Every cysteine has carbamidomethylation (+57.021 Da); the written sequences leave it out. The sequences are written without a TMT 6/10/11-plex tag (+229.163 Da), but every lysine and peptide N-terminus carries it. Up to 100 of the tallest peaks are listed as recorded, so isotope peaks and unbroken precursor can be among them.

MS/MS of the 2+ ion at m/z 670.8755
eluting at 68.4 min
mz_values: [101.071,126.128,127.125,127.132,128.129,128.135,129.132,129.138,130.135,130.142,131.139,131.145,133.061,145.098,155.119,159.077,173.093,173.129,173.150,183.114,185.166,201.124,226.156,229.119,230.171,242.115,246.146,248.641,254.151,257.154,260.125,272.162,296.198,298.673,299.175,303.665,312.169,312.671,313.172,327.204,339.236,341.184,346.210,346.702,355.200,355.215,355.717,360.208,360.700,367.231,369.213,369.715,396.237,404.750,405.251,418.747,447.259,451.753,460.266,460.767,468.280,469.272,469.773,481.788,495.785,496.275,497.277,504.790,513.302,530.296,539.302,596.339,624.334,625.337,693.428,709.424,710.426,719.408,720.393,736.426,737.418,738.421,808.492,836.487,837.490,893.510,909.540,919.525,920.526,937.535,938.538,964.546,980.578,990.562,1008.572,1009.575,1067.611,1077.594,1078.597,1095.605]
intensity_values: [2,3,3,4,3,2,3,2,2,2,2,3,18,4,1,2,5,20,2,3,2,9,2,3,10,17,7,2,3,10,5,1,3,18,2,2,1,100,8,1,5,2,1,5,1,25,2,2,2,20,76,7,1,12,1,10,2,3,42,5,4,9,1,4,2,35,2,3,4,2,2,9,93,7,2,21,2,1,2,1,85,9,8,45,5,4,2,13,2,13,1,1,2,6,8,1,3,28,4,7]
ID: HEQLVTASIN (prob. 99%)
PTMs: only the fixed ones | Bond coverage: 9 of 9 | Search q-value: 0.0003 | Organism: Desulfitobacterium hafniense | Precursor neutral mass: 1339.736 Da | Specificity: one end was not made by the enzyme
Assigned peaks:
mz,ion
101.071,Q immonium
126.128,reporter ion
127.125,reporter ion
127.132,reporter ion
128.129,reporter ion
128.135,reporter ion
129.132,reporter ion
129.138,reporter ion
130.135,reporter ion
130.142,reporter ion
131.139,reporter ion
131.145,reporter ion
133.061,y1
145.098,int. TA-CO
159.077,int. AS
173.093,int. TA
173.129,int. VT-CO
183.114,int. VT-H2O
201.124,int. VT
229.119,y2-NH3
230.171,intact tag
242.115,int. TAS-H2O
246.146,y2
254.151,int. VTA-H2O
260.125,int. TAS
272.162,int. VTA
339.236,a1
367.231,b1
418.747,b5++
460.266,b6-H2O++
460.767,b6-H2O++ M+1
468.280,a2
469.272,b6++
469.773,b6++ M+1
495.785,b7-H2O++
496.275,b2
497.277,b2 M+1
504.790,b7++
539.302,b8-H2O++
596.339,a3
624.334,b3
625.337,b3 M+1
709.424,a4
710.426,a4 M+1
719.408,b4-H2O
720.393,b4-NH3
737.418,b4
738.421,b4 M+1
808.492,a5
836.487,b5
837.490,b5 M+1
909.540,a6
919.525,b6-H2O
920.526,b6-H2O M+1
937.535,b6
938.538,b6 M+1
980.578,a7
990.562,b7-H2O
1008.572,b7
1009.575,b7 M+1
1067.611,a8
1077.594,b8-H2O
1078.597,b8-H2O M+1
1095.605,b8

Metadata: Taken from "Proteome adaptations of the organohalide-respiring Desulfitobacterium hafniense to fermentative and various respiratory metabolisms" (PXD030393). The analysed material came from Desulfitobacterium hafniense DCB-2. Experimental condition: strain: DCB-2; material: cells; extract: OFF-Gel peptide fraction; fraction: 04. Protein digestion was performed with trypsin. Run on Orbitrap Fusion Lumos, fragmented with HCD.